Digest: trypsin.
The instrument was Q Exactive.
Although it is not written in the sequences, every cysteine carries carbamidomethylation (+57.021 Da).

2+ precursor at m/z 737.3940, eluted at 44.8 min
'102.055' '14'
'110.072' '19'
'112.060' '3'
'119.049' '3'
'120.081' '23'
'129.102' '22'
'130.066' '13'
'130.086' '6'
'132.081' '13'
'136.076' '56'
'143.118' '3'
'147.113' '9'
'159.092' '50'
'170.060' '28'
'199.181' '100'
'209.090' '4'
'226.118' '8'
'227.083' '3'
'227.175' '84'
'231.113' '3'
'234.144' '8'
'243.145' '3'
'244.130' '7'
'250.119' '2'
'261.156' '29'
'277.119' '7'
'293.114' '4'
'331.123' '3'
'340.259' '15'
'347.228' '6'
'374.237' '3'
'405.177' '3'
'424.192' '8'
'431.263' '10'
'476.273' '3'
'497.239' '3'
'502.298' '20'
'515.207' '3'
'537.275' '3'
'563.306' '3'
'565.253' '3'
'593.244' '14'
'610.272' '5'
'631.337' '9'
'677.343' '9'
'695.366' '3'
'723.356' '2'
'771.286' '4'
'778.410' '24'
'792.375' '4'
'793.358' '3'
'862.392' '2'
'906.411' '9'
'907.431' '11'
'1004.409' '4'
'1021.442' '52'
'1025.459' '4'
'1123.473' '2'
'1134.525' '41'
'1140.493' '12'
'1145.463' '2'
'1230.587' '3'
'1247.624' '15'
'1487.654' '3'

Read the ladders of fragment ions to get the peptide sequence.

With m/z 737.3940 and charge 2+, the precursor has a neutral mass of 1472.773 Da.

y ions in order from the C-terminus, measured from water plus a proton (19.018):
y1 147.113: +128.095 = K
y2 234.144: +87.031 = S
y3 347.228: +113.084 = L/I
y4 476.273: +129.045 = E
y5 563.306: +87.033 = S
y6 677.343: +114.037 = N
y7 792.375: +115.032 = D
y8 906.411: +114.036 = N
y9 1021.442: +115.031 = D
y10 1134.525: +113.083 = L/I
y11 1247.624: +113.099 = L/I
Difference between MH+ and the last y ion: 226.16 = perhaps L/I + L/I

With a proton (1.007) as the starting point, the b ladder from the N-terminus reads:
b2 227.175: +226.168 = perhaps L/I + L/I
b3 340.259: +113.084 = L/I

So far the sequence reads [226.168]LLDNDNSELSK, with masses in place of the unread parts. Any L could be I.

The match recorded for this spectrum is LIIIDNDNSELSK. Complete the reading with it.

- LI: calculated 226.168, observed 226.168
Its calculated mass is 1472.772 Da, and the precursor gives 1472.773.

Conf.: 99%
Identified fragments:
| m/z | ion |
|---|---|
| 199.18 | a2 |
| 227.18 | b2 |
| 1021.44 | y9 |
| 1134.53 | y10 |
| 129.10 | y1-H2O |
| 1247.62 | y11 |
| 340.26 | b3 |
| 102.06 | Imm-E |
| 147.11 | y1 |
| 906.41 | y8 |
| 677.34 | y6 |
| 234.14 | y2 |
| 347.23 | y3 |
| 130.09 | y1-NH3 |
| 792.38 | y7 |
| 1004.41 | y9-NH3 |
| 476.27 | y4 |
| 563.31 | y5 |
| 331.12 | int NSE |
| 1230.59 | y11-NH3 |
Probably mixed in: WGGTAHISSENYEFEAGINK (3+, m/z 737.34): y2 261.16, y3 374.24, y4 431.26, y5 502.30, b6 610.27, y6 631.34, b7 723.36, y7 778.41